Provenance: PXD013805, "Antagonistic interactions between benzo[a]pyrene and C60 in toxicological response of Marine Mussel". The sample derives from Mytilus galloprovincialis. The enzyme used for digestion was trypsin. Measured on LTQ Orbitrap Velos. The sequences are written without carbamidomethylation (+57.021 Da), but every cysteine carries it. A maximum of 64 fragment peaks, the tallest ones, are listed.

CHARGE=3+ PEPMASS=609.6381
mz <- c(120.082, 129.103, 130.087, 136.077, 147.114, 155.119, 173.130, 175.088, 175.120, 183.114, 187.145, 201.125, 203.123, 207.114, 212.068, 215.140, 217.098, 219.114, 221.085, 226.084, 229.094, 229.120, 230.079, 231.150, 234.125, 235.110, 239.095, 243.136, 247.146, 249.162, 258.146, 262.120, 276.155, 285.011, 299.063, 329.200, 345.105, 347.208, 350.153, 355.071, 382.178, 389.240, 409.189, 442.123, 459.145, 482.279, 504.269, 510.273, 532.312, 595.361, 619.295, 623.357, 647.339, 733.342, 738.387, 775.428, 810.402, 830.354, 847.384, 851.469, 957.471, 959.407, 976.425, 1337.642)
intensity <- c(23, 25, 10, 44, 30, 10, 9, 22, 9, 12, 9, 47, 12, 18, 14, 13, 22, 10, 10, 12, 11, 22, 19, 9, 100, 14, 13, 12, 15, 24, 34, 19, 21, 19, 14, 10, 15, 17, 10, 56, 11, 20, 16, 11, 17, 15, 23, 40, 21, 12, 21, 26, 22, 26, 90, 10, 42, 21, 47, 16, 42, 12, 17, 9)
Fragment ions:
y1 +K	147.114
y2 +E	276.155
y3 +L	389.240
y4 +D	504.269
y5 +D	619.295
y6 +N	733.342
y7 +N	847.384
y8 +E	976.425
b3 +KFA	347.208
b4 +Y	510.273
b5 +I	623.357
b6 +D	738.387
b7 +L	851.469
y1-H2O	129.103
y1-NH3	130.087
y2-H2O	258.146
y7-NH3	830.354
y8-NH3	959.407
b3-H2O	329.200
a4	482.279
a5	595.361
internal NDD	345.105
internal FAY	382.178
internal NNDD	459.145
immonium F	120.082
immonium Y	136.077
Ranked matches: {"KFAYIDLENNDDLEK": "99%"}
PTMs: none
Formula: C81H123N19O29
Calculated monoisotopic mass: 1825.8734 Da
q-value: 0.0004
Organism: Mytilus galloprovincialis
Order taken from the database: K1-A3